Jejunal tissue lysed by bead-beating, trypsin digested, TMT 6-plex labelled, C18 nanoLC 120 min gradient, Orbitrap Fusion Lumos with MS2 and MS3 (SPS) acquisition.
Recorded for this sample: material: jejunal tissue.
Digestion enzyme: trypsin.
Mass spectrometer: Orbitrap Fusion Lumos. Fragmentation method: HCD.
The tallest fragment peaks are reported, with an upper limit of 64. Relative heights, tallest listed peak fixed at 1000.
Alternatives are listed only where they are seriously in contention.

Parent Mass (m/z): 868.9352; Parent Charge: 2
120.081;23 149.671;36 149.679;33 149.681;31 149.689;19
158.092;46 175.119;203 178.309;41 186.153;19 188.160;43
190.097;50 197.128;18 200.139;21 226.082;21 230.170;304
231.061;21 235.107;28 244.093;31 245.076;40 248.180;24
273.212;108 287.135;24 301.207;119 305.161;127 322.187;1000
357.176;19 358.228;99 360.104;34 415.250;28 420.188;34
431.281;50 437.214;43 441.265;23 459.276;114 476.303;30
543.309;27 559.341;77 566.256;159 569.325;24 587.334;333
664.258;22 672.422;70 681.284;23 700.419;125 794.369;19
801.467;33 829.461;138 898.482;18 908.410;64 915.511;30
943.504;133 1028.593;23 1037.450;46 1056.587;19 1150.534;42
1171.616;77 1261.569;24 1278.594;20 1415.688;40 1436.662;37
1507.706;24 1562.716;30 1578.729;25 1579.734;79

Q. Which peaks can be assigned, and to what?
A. y1 = 175.119, y2 = 322.187, y3 = 437.214, y4 = 566.256, y5 = 681.284, y6 = 794.369, y7 = 908.410, y8 = 1037.450, y9 = 1150.534, y10 = 1278.594, y12 = 1436.662, b1 = 301.207, b2 = 358.228, b3 = 459.276, b4 = 587.334, b5 = 700.419, b6 = 829.461, b7 = 943.504, b8 = 1056.587, b9 = 1171.616, b11 = 1415.688, y1-17 = 158.092, y2-17 = 305.161, y3-17 = 420.188, y5-17 = 664.258, y10-17 = 1261.569, b3-18 = 441.265, b4-18 = 569.325, a1 = 273.212, a3 = 431.281, a4 = 559.341, a5 = 672.422, a6 = 801.467, a7 = 915.511, a8 = 1028.593, int. EN-18 = 226.082, int. EN = 244.093, int. DE = 245.076, int. GTQ = 287.135, int. IEN = 357.176, int. DED = 360.104, Imm-F = 120.081, tag ion = 230.170

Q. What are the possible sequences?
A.
* [+229.1629]-AGTQIENIDEDFR 99%

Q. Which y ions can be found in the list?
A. y1, y2, y3, y4, y5, y6, y7, y8, y9, y10 and y12.